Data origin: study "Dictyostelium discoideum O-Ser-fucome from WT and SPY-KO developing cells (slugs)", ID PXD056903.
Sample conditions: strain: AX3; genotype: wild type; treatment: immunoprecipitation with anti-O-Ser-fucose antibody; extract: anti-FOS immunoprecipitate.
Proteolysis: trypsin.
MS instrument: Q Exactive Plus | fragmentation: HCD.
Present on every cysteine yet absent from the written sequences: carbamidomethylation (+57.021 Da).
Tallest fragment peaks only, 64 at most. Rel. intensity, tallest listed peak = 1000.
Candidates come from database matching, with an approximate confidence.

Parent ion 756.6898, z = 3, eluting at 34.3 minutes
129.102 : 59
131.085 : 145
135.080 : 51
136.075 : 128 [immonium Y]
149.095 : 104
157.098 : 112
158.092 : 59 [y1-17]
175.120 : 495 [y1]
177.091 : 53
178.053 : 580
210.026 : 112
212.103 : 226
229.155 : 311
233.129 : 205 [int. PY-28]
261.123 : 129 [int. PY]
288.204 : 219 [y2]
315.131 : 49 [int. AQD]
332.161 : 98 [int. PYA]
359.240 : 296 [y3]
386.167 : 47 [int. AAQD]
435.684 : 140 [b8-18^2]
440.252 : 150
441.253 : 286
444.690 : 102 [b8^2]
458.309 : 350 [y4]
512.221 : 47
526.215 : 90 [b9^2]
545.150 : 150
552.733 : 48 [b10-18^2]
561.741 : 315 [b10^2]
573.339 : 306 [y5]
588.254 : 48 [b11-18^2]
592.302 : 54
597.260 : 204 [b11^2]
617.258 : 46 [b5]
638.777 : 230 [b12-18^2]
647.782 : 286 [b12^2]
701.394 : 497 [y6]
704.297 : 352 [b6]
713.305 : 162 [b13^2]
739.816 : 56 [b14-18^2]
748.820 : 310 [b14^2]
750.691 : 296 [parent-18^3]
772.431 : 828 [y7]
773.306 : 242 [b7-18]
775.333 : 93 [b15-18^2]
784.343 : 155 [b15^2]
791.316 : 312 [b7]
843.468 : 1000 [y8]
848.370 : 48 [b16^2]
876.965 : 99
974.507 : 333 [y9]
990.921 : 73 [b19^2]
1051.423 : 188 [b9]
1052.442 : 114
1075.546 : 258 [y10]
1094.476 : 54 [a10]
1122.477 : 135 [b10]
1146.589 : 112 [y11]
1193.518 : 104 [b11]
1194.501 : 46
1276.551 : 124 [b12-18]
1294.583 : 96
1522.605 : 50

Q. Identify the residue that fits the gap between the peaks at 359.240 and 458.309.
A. The spacing of 99.069 matches valine (V), whose residue mass is 99.068.

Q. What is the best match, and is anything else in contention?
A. TDRDESSPYAATMAAQDVALR, very strong

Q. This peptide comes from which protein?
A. Small ribosomal subunit protein uS11 (rps14, Q54EG3), residues 65 to 85.